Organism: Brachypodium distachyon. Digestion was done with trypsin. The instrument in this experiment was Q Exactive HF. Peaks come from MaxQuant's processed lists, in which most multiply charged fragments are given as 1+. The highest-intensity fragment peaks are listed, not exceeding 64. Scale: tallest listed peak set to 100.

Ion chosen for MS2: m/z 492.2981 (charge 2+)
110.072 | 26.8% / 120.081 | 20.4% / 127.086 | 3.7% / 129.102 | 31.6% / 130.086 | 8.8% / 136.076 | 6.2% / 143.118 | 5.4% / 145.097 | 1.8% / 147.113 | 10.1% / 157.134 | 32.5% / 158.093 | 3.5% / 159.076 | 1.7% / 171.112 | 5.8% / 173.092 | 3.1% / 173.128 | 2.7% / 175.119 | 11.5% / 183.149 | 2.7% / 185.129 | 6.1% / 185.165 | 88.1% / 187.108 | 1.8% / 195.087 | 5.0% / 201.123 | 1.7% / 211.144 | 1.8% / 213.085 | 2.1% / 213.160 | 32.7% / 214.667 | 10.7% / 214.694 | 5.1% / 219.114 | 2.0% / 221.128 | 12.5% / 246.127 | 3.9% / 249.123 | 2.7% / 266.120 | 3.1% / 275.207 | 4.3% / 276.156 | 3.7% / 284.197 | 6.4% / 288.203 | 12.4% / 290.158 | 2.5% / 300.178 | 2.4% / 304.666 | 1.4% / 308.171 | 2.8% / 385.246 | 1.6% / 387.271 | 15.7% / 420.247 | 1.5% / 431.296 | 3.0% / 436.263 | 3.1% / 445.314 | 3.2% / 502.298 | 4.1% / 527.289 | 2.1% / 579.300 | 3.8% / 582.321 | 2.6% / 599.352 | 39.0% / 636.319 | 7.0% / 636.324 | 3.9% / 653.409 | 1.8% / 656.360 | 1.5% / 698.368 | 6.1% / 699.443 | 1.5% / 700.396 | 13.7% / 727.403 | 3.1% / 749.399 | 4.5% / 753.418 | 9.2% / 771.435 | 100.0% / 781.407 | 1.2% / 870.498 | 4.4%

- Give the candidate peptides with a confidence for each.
  LVATPDVLR (near certain)

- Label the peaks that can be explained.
  - 175.119: y1
- 288.203: y2
- 387.271: y3
- 502.298: y4
- 599.352: y5
- 300.178: y5(2+)
- 700.396: y6
- 771.435: y7
- 870.498: y8
- 213.160: b2
- 284.197: b3
- 385.246: b4
- 158.093: y1-NH3
- 582.321: y5-NH3
- 753.418: y7-H2O
- 185.165: a2
- 143.118: internal VA-CO
- 145.097: internal AT-CO
- 171.112: internal VA
- 173.092: internal AT
- 213.085: internal PD

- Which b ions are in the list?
  b2, b3 and b4.